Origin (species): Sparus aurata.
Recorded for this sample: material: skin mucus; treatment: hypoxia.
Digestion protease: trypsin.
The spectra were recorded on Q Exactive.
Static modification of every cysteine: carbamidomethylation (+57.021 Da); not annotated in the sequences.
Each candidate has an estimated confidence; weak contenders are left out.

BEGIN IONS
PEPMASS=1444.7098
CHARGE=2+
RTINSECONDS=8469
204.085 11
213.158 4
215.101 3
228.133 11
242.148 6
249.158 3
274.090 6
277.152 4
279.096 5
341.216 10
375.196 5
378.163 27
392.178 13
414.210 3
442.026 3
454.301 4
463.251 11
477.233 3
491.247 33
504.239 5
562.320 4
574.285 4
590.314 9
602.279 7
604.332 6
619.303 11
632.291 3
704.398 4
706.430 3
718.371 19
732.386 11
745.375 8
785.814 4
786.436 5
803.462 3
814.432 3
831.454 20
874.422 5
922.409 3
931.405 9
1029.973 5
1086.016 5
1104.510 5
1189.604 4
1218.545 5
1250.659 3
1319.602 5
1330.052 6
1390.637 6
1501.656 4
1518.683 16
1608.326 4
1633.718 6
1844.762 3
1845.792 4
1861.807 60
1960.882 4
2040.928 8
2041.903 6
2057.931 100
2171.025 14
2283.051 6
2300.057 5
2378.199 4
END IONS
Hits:
- VDYIVQLPVPMDQATNTEELQEAER (confidence 0.99)
Monoisotopic mass: 2887.3910 Da; Cleavages seen: 19 of 24; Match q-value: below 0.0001; Measured neutral mass: 2887.405 Da
Marked peaks:
y3 375.20
y4 504.24
y5 632.29
y6 745.38
y7 874.42
y9 1104.51
y10 1218.55
y11 1319.60
y12 1390.64
y13 1518.68
y14 1633.72
y16 1861.81
y16²⁺ 931.41
y17 1960.88
y18 2057.93
y19 2171.03
y19²⁺ 1086.02
b2 215.10
b3 378.16
b4 491.25
b5 590.31
b6 718.37
b7 831.45
y13-NH3 1501.66
y16-H2O²⁺ 922.41
b7-NH3 814.43
a4 463.25
a5 562.32
a7 803.46
IV internal 213.16
VQ internal 228.13
QL internal 242.15
YI-CO internal 249.16
YI internal 277.15
DY internal 279.10
IVQ internal 341.22
DYI internal 392.18
IVQL internal 454.30